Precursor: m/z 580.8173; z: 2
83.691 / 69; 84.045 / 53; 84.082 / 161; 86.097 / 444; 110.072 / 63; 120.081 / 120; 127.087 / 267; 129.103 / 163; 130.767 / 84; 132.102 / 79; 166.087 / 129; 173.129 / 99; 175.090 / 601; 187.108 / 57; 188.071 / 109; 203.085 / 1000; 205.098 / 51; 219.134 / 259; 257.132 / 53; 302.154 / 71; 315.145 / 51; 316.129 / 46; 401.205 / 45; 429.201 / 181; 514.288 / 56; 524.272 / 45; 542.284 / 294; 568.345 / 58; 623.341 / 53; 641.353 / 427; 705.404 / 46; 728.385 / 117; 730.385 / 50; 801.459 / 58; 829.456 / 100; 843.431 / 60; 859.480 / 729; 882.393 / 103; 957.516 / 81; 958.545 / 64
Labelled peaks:
- y1 +I, 132.102
- y2 +S, 219.134
- y5 +HIV, 568.345
- y6 +H, 705.404
- y8 +PG, 859.480
- y9 +V, 958.545
- b2 +AM, 203.085
- b3 +V, 302.154
- b8, 843.431
- a2, 175.090
- int. VS, 187.108
- int. PGHH, 429.201
- int. PGHHI, 542.284
- int. PGHHIV, 641.353
- immonium L/I, 86.097
- immonium H, 110.072
Proposed peptide: AMVPGHHIVSI
Chance of being right: 99%
Lower-ranked matches: n/a
Modifications: none | Elemental formula: C52H85N15O13S | Precursor error: +2.5 ppm | Intensity explained: 67% | Backbone bonds with an ion: 7 of 10 | Observed mass: 1159.620 Da | Order taken from the database: A1-M2, P4-G5, H7-I8

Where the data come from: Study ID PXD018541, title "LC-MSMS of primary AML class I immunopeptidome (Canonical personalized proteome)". The sample comes from Homo sapiens. About 98 million thawed leukemic blasts were snap-frozen. MHC class I peptides were immunopurified and analysed by label-free LC-MS/MS on a Q Exactive HF, mostly in two technical replicates per sample. Experimental condition: material: leukemic blasts; clinical group: acute myeloid leukemia; extract: MHC class I peptides. These peptides were analyzed without prior protease digestion. MS instrument: Q Exactive HF.